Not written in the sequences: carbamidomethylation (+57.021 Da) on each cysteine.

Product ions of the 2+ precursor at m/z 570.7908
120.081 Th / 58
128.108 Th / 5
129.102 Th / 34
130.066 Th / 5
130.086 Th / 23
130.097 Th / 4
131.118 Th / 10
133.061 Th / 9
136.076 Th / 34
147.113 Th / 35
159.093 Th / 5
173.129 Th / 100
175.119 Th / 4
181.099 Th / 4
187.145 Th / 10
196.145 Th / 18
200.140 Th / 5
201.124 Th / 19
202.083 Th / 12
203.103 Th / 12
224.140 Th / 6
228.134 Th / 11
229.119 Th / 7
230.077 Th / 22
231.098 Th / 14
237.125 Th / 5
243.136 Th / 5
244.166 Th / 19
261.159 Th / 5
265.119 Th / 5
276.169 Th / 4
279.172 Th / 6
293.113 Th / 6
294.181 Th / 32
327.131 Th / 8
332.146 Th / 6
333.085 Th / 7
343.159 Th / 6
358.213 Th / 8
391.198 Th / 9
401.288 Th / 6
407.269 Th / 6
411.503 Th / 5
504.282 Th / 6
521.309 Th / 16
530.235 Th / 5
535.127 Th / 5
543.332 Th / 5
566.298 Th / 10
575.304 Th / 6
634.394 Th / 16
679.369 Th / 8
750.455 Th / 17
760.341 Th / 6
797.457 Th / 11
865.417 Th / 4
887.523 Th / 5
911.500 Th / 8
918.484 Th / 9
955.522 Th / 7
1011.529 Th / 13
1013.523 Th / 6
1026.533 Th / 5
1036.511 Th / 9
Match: NDNYLNLFK (0.99)
Modifications: none
Theoretical neutral mass: 1139.5611 Da
Precursor error: +5.2 ppm
Intensity explained: 42%
Bonds covered: 8 of 8
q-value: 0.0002
Annotated peaks: 120.08: imm(F); 129.10: y1-H2O; 130.09: y1-NH3; 136.08: imm(Y); 147.11: y1; 202.08: a2; 230.08: b2; 261.16: y4^2; 276.17: y2-H2O; 294.18: y2; 391.20: int(NYL); 407.27: y3; 504.28: y4-NH3; 521.31: y4; 634.39: y5; 797.46: y6; 911.50: y7; 1026.53: y8

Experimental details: Sample conditions: organism: Plasmodium falciparum; strain: NF54; extract: streptavidin pull-down of biotinylated proteins; method: nanoLC-MS/MS Orbitrap Exploris 480 DDA positive mode. Digestion protease: trypsin. Tandem mass spectra were obtained by HCD.